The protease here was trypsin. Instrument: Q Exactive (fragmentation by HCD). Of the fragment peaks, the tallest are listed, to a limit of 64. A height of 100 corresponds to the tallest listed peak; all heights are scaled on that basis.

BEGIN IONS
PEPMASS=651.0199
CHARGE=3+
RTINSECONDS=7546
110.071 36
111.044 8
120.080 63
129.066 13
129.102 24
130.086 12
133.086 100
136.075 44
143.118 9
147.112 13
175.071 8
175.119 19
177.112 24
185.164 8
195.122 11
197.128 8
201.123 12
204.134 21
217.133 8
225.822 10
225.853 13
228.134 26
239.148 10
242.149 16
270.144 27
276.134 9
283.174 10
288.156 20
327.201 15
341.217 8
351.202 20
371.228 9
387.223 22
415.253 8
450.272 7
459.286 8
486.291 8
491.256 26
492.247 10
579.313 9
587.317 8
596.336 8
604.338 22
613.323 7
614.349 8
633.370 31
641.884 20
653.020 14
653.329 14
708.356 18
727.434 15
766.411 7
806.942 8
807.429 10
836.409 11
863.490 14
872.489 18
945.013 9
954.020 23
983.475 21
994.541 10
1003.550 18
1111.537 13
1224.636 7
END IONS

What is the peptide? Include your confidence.
1. SSLVVQLLQFQEEVFGK (0.99)

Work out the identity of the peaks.
120.080 immonium F; 129.102 y1-H2O; 130.086 y1-NH3; 147.112 y1; 175.071 b2; 204.134 y2; 270.144 b3-H2O; 288.156 b3; 327.201 int VVQ; 341.217 int VQL; 351.202 y3; 387.223 b4; 450.272 y4; 486.291 b5; 492.247 y8²⁺; 579.313 y5; 596.336 b6-H2O; 614.349 b6; 708.356 y6; 727.434 b7; 836.409 y7; 983.475 y8; 1111.537 y9; 1224.636 y10